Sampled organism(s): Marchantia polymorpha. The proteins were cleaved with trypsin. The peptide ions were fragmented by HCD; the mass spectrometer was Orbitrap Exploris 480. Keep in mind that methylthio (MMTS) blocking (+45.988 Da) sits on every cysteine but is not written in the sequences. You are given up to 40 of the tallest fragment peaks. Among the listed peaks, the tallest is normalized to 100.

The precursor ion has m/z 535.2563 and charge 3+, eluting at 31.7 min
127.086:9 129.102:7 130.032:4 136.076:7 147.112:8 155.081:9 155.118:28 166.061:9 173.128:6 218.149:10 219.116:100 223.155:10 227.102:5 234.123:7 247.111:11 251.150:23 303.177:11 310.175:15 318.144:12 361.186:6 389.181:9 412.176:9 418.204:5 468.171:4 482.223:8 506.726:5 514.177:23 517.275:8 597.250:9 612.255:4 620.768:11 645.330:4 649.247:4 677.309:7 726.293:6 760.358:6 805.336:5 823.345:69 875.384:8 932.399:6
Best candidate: LHIGGNHDDQVDAGR
Conf.: 99%
Other candidates: none found
Chemical formula: C65H102N24O24 | Calculated monoisotopic mass: 1602.7499 Da | Error: -1.7 ppm | Matched intensity: 20% | Backbone bonds with an ion: 9 of 14 | Protein match: EDR1/CTR1/ARMC3-like peptidase-like domain-containing protein (AXG93_1865s1260, A0A176WG91) | Residues: 8-22 | Residues the ladder does not order: L1-H2, G4-N6, A13-R15
Ions assigned: 251.150: b2 | 303.177: y3 | 620.768: y12^2 | 223.155: a2 | 875.384: y8 | 517.275: y5 | 677.309: y13^2 | 760.358: y7 | 418.204: y4 | 506.726: y9^2 | 645.330: y6 | 612.255: y12-NH3^2
Another precursor seems to contribute: M(ox)VPEDGDYK, charge 2, m/z 535.23; its peaks: 147.112: y1 | 247.111: b2 | 310.175: y2 | 482.223: y4 | 597.250: y5 | 726.293: y6 | 823.345: y7